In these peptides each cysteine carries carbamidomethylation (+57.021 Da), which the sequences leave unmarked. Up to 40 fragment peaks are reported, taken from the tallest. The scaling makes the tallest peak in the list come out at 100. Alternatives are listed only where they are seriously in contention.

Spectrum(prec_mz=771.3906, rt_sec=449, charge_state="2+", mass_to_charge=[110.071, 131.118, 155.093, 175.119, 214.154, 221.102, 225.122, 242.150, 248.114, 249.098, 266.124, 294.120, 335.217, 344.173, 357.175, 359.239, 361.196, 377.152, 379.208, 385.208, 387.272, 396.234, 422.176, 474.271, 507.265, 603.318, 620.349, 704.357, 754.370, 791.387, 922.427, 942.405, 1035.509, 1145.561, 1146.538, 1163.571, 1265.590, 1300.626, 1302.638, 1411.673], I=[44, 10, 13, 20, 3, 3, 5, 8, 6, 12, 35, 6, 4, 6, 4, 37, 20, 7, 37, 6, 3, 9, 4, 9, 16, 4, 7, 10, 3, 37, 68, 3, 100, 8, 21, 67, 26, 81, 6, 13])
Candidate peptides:
1. LQHQLMSTEDALR | 0.99
Explained intensity: 81%; Cleavages seen: 9 of 12; Precursor neutral mass: 1540.767 Da; Residues whose order the peaks leave open: L1-Q2, T8-E9, A11-L12
Peak assignments:
y9: 1035.509
y11: 1300.626
y8: 922.427
y10: 1163.571
imm H: 110.071
y7: 791.387
b3: 379.208
y3: 359.239
QH internal: 266.124
y10-NH3: 1146.538
b3-H2O: 361.196
y1: 175.119
b4: 507.265
y6: 704.357
y4: 474.271
y10-H2O: 1145.561
b2: 242.150
b5: 620.349
b2-NH3: 225.122
a2: 214.154

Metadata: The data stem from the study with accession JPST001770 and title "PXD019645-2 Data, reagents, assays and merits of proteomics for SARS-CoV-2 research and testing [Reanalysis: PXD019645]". Digestion protease: trypsin. Which instrument? Orbitrap Fusion Lumos.